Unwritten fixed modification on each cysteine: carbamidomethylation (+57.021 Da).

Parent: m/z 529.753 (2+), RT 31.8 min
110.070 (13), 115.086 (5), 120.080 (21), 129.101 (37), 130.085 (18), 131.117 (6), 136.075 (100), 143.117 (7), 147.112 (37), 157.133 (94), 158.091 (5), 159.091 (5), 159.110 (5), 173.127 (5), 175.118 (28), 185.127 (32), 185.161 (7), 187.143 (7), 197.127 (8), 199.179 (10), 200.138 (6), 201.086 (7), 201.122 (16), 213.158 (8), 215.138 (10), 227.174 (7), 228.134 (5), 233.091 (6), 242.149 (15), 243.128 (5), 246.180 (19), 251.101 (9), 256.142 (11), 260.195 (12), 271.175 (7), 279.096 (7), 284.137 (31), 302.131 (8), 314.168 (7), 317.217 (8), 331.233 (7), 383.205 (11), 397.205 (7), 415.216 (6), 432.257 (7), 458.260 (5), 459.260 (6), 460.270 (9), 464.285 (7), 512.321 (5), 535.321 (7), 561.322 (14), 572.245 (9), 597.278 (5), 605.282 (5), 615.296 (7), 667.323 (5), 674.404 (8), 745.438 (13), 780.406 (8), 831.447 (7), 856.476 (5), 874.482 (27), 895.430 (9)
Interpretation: YDNMAFGLK
Certainty: 99%
Not ruled out: -
PTMs: none
Chemical formula: C48H71N11O14S
Calculated mass: 1057.4903 Da
Cleavages seen: 7 of 8
Neutral mass: 1057.491 Da
Cleavage: one end was not made by the enzyme
Order not fixed by the main ion series: N3-M4
What each peak is: 136.08 = immonium Y, 147.11 = y1, 129.10 = y1-H2O, 120.08 = immonium F, 130.09 = y1-NH3, 260.20 = y2, 895.43 = y8, 251.10 = a2, 317.22 = y3, 780.41 = y7, 279.10 = b2, 464.29 = y4, 535.32 = y5

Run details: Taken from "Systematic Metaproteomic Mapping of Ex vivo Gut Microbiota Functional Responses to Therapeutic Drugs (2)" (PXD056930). The sample: organism: human gut metagenome; material: feces (ex vivo cultured gut microbiota). Digestion: trypsin. Run on Orbitrap Exploris 480, fragmented with HCD.